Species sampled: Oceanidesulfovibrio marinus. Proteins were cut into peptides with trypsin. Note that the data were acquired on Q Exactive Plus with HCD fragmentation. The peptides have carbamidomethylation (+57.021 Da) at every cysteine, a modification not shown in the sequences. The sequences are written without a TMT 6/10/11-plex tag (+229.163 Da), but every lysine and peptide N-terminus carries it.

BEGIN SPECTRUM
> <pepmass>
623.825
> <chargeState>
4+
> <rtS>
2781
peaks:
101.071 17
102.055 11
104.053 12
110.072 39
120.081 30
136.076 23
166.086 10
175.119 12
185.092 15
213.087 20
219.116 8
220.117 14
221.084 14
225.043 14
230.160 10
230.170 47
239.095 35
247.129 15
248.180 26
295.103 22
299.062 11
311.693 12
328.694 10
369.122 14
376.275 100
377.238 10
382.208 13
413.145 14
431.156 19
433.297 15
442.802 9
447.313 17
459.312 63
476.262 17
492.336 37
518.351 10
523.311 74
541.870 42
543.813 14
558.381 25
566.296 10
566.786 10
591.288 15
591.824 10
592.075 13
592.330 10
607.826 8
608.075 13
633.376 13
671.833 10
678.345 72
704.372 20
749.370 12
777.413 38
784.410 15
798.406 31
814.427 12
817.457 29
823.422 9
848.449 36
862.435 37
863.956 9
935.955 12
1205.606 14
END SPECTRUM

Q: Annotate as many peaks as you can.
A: 376.28 [y1 +K] | 523.31 [y2 +M(ox)] | 311.69 [y3 2+ +V] | 377.24 [b1 +F] | 678.35 [b3 +WD] | 777.41 [b4 +V] | 848.45 [b5 +A] | 1205.61 [b8 +LED] | 671.83 [b9 2+ +H] | 798.41 [b12 2+ +PGV] | 862.44 [b13 2+ +Q] | 935.96 [b14 2+ +M(ox)] | 459.31 [y2-CH4SO] | 558.38 [y3-CH4SO] | 607.83 [parent-CH4SO 4+] | 382.21 [int PGVQ] | 101.07 [Imm-Q] | 102.06 [Imm-E] | 104.05 [Imm-M] | 110.07 [Imm-H] | 120.08 [Imm-F] | 230.17 [cleaved tag] | 608.08 [parent-CH4SO 4+ isotope]

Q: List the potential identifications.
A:
  FWDVALEDHPGVQM(ox)VM(ox)K (secure)